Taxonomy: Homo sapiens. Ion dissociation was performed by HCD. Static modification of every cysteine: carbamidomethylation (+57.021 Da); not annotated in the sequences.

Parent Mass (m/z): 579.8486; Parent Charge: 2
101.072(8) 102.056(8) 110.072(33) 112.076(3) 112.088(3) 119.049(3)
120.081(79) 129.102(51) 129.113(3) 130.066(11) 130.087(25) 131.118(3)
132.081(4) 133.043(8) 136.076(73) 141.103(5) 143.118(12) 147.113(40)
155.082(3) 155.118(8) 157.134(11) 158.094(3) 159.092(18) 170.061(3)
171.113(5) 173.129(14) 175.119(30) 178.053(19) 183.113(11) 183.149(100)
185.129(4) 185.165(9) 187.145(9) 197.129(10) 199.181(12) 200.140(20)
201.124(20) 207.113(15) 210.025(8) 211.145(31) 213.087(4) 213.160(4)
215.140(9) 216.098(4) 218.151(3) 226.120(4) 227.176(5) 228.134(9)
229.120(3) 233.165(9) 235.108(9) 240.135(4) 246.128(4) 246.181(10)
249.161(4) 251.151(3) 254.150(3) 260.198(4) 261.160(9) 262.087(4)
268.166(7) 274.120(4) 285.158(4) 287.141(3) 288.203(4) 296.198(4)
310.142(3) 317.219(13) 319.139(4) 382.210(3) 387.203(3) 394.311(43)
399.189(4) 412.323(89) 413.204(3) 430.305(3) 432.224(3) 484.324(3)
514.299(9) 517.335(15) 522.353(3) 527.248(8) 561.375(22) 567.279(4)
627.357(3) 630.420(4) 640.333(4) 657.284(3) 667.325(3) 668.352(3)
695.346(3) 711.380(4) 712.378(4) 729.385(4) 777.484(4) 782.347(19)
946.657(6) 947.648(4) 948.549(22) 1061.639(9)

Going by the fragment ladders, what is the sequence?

At charge 2+, a precursor m/z of 579.8486 gives a neutral mass of 1157.683 Da.

Start at 19.018 (water plus a proton) and follow the y series from the C-terminus:
y1 147.113: +128.095 = K
y2 246.181: +99.068 = V
y3 317.219: +71.038 = A
y4 430.305: +113.086 = L/I
y5 517.335: +87.030 = S
y6 630.420: +113.085 = L/I
y7 777.484: +147.064 = F
y9 948.549: +171.065 = a mass that would fit G + N
y10 1061.639: +113.090 = L/I
From the last y ion to the intact peptide (MH+): 97.05 = P

Here is the b series, read from the N-terminus and starting from a proton (1.007):
b2 211.145: +210.138 = a mass that would fit L/I + P
b3 268.166: +57.021 = G
b4 382.210: +114.044 = N

The matching sequence is PLGNFLSIAVK, which has a calculated mass of 1157.681 Da. The mass differences alone cannot distinguish L from I.

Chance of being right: 0.99
Fragment annotation: 120.081 F immonium, 129.102 y1-H2O, 130.087 y1-NH3, 147.113 y1, 183.149 a2, 211.145 b2, 246.181 y2, 268.166 b3, 285.158 internal LGN, 317.219 y3, 319.139 internal GNF, 382.210 b4, 430.305 y4, 432.224 internal LGNF, 517.335 y5, 630.420 y6, 711.380 b7-H2O, 777.484 y7, 948.549 y9, 1061.639 y10